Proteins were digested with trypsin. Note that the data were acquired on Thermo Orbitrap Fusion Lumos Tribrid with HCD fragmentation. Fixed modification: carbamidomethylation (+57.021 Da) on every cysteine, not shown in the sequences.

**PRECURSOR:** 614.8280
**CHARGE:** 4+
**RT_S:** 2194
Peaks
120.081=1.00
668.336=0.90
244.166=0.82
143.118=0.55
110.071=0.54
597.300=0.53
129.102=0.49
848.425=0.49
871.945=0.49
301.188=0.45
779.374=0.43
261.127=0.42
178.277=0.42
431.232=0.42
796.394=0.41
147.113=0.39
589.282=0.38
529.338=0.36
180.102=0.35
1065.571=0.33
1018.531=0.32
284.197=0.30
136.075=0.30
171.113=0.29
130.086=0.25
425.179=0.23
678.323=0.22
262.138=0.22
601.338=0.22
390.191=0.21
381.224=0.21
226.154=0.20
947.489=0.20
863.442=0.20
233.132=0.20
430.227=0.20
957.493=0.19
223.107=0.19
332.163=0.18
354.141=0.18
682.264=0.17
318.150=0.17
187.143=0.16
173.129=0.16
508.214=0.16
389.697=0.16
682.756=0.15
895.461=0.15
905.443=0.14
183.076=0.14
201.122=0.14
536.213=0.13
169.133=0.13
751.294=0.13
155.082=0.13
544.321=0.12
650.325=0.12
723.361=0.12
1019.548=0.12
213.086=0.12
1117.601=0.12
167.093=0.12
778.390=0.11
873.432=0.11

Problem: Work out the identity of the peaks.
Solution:
147.113  y_1 +K
244.166  y_2 +P
381.224  y_3 +H
597.300  y_5 +SE
668.336  y_6 +A
796.394  y_7 +Q
895.461  y_8 +V
1065.571  y_10 +GL
871.945  y_17^2
171.113  b_2 +VA
284.197  b_3 +L
431.232  b_4 +M[Oxidation]
544.321  b_5 +L
601.338  b_6 +G
129.102  y_1-H2O
130.086  y_1-NH3
226.154  y_2-H2O
650.325  y_6-H2O
778.390  y_7-H2O
779.374  y_7-NH3
389.697  y_7-H2O^2
390.191  y_7-NH3^2
143.118  a_2
155.082  internal GP
233.132  internal LM[Oxidation]-CO
261.127  internal LM[Oxidation]
318.150  internal M[Oxidation]LG
332.163  internal ALM[Oxidation]
354.141  internal SEH
425.179  internal ASEH
110.071  imm(H)

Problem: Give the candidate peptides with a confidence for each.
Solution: VALM[Oxidation]LGIGTEGPHVGLVQASEHPK - high, 99%

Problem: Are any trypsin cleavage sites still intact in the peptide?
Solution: Missed cleavages: none.

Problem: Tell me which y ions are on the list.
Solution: y1, y2, y3, y5, y6, y7, y8, y10 and y17.

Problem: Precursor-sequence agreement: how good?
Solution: Theoretical m/z 614.8296; mass error -2.6 ppm.

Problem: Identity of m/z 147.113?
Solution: m/z 147.113 represents y_1, namely the last residue (K), charge 1+.